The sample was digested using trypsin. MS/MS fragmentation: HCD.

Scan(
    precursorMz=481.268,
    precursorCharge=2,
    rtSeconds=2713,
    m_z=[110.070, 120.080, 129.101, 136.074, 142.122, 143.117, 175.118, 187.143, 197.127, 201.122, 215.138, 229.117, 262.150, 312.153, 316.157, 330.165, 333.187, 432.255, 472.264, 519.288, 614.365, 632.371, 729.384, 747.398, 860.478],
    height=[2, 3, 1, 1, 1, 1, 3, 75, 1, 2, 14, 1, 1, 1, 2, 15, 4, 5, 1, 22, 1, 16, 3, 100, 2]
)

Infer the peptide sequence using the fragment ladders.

Precursor m/z = 481.268, charge = 2+, neutral mass = 960.521 Da.

y series (read from the C-terminus; start 19.018, water plus a proton):
y1 175.118: +156.100 = R
y2 262.150: +87.032 = S
y3 333.187: +71.037 = A
y4 432.255: +99.068 = V
y5 519.288: +87.033 = S
y6 632.371: +113.083 = L/I
y7 747.398: +115.027 = D
y8 860.478: +113.080 = L/I
Delta (MH+ - last y): 101.05 = T

Beginning at a proton (1.007), read the b ions from the N-terminus:
b2 215.138: +214.131 = a gap (could be L/I + T, in either order)
b3 330.165: +115.027 = D

The match is the peptide TIDLSVASR. Its calculated mass is 960.524 Da. These steps cannot tell L from I.

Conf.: firm, 99%
Assigned peaks:
y1+: 175.118
y2+: 262.150
y3+: 333.187
y4+: 432.255
y5+: 519.288
y6+: 632.371
y7+: 747.398
y8+: 860.478
b2+: 215.138
b3+: 330.165
y3-NH3+: 316.157
y6-H2O+: 614.365
y7-H2O+: 729.384
b2-H2O+: 197.127
b3-H2O+: 312.153
a2+: 187.143
prec-H2O++: 472.264
internal LS: 201.122
internal ID: 229.117